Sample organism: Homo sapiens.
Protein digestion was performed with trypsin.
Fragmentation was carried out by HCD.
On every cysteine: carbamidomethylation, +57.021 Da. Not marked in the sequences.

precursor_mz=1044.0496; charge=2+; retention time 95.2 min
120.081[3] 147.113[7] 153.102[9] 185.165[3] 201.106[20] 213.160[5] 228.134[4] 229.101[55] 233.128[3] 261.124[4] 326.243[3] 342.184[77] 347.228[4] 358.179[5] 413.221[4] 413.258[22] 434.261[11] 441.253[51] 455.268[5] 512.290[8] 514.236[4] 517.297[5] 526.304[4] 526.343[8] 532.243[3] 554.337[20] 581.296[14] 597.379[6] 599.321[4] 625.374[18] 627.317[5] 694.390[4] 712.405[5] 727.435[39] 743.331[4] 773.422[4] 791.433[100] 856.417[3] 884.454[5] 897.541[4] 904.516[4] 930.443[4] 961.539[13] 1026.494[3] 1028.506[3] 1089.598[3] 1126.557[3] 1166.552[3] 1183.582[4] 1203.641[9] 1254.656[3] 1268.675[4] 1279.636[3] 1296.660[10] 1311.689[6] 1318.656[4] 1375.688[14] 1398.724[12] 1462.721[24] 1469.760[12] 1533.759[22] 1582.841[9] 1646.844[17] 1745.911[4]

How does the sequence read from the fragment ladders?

The precursor sits at m/z 1044.0496 with charge 2+, so the neutral mass is 2086.085 Da.

y series, read from the C-terminus, starting from water plus a proton (19.018):
y1 147.113: +128.095 = K
y3 347.228: +200.115 = a gap that may be L/I + S, or T + V (this step gives no order)
y4 434.261: +87.033 = S
y5 581.296: +147.035 = M(+15.99)
y7 791.433: +210.137 = a gap that may be L/I + P (this step gives no order)
y8 904.516: +113.083 = L/I
y9 961.539: +57.023 = G
y10 1089.598: +128.059 = Q
y11 1203.641: +114.043 = N
y12 1318.656: +115.015 = D
y13 1375.688: +57.032 = G
y14 1462.721: +87.033 = S
y15 1533.759: +71.038 = A
y16 1646.844: +113.085 = L/I
y17 1745.911: +99.067 = V
From the last y ion to the whole peptide (MH+): 341.18 = a gap that this step does not resolve

Start at 1.007 (a proton) and follow the b series from the N-terminus:
b2 229.101: +228.094 = a gap that may be D + L/I, or E + V, or M + P, or N + N (this step gives no order)
b3 342.184: +113.083 = L/I
b4 441.253: +99.069 = V
b5 554.337: +113.084 = L/I
b6 625.374: +71.037 = A
b7 712.405: +87.031 = S
b9 884.454: +172.049 = a gap that may be D + G (this step gives no order)
b11 1126.557: +242.103 = a gap that may be N + Q (this step gives no order)
b12 1183.582: +57.025 = G
b13 1296.660: +113.078 = L/I

Together the steps give [228.094 Da]LVLASGDNQGL[210.137 Da]M[+15.9949]S[200.115 Da]K, with each open stretch written as its mass. L = Leu or Ile.

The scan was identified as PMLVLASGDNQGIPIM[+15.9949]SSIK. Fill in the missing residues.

PM accounts for the 228.094 gap (calc. 228.093).
PI accounts for the 210.137 gap (calc. 210.137).
SI accounts for the 200.115 gap (calc. 200.116).
Whole peptide: calculated 2086.080 Da, measured 2086.085.

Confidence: firm
Peaks accounted for:
- y1, 147.113
- internal LV-28, 185.165
- a2, 201.106
- internal LV, 213.160
- b2, 229.101
- internal LVL, 326.243
- b3, 342.184
- y3, 347.228
- internal PIM[+15.9949], 358.179
- a4, 413.258
- y4, 434.261
- b4, 441.253
- y5-64, 517.297
- a5, 526.343
- internal PIM[+15.9949]SS, 532.243
- b5, 554.337
- y5, 581.296
- a6, 597.379
- b6, 625.374
- b7, 712.405
- y7-64, 727.435
- y7-18, 773.422
- y7, 791.433
- b9, 884.454
- y9-64, 897.541
- y8, 904.516
- y9, 961.539
- y10, 1089.598
- b11, 1126.557
- b12-17, 1166.552
- b12, 1183.582
- y11, 1203.641
- b13-17, 1279.636
- b13, 1296.660
- y13-64, 1311.689
- y12, 1318.656
- y13, 1375.688
- y14-64, 1398.724
- y14, 1462.721
- y15-64, 1469.760
- y15, 1533.759
- y16-64, 1582.841
- y16, 1646.844
- y17, 1745.911